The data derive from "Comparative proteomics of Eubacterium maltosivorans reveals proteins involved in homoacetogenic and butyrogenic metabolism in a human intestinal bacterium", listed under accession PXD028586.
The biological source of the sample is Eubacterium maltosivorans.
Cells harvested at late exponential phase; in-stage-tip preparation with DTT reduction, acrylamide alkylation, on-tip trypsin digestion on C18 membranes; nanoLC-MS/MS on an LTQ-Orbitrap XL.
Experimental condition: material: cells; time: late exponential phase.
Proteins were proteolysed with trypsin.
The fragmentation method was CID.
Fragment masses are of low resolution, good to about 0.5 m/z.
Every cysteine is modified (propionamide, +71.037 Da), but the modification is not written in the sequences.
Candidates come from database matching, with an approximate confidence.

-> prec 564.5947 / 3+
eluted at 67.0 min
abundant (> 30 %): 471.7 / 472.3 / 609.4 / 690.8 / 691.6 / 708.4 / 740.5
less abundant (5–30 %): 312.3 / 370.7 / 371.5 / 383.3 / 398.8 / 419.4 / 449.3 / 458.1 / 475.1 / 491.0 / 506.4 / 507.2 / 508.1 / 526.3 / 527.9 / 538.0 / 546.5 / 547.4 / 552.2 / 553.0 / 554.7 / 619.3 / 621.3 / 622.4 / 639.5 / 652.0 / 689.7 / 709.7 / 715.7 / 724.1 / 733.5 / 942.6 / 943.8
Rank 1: DPVYDFTAEDGVAHR 90%
Error: +2.1 ppm | Intensity explained: 29% | Bonds covered: 3 of 14 | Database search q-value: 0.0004 | Source protein: DUF1015 domain-containing protein (CPZ25_016595, A0A4P9CDU8) | Location: 168-182 | Organism: Eubacterium maltosivorans | Observed mass: 1690.762 Da | Order not shown by the fragments: D1-P2, V3-Y4, F6-R15
Fragment matches:
690.8 → y12²⁺ or b13²⁺
609.4 → y11²⁺
740.5 → y13²⁺
552.2 → y10²⁺
312.3 → y2 or b3
383.3 → y3 or y7-H2O²⁺
475.1 → b4